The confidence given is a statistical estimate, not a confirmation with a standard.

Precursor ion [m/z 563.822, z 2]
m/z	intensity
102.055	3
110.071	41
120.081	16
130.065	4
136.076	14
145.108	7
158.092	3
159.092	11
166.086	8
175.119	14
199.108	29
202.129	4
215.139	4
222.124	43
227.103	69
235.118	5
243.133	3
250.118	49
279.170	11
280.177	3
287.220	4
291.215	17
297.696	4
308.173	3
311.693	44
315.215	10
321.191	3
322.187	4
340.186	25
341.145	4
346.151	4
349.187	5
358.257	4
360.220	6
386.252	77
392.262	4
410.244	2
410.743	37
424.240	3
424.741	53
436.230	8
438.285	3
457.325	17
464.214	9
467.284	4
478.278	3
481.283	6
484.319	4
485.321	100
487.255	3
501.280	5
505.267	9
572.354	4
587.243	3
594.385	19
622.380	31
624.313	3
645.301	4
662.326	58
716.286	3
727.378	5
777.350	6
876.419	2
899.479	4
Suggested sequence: (+144.10)-GIAVHPELF
How sure: 99%
Mods: an iTRAQ 4-plex tag on the N-terminus | Molecular formula: C51[13C]3H83N12[15N]O13 | Cleavages seen: 8 of 8 | Neutral mass: 1125.629 Da | Stretches of unproven order: none
Annotation: immonium E 102.055, immonium H 110.071, immonium F 120.081, intact tag 145.108, y1 166.086, int PE-CO 199.108, b1 202.129, int EL-CO 215.139, int PE 227.103, int HP 235.118, int EL 243.133, y2 279.170, a2 287.220, int AVH 308.173, b5^2 311.693, b2 315.215, int PEL 340.186, a3 358.257, b6^2 360.220, b3 386.252, b7^2 424.741, a4 457.325, b8^2 481.283, b4 485.321, y4-H2O 487.255, y4 505.267, a5 594.385, b5 622.380, y5-H2O 624.313

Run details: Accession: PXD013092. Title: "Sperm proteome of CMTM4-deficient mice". The material is from Mus musculus. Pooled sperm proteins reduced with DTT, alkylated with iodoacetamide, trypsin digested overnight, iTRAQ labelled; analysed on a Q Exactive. Experimental condition: material: sperm; itraq mix: Cmtm4 knockout and wild type. Proteolysis was carried out with trypsin. Spectra from Q Exactive.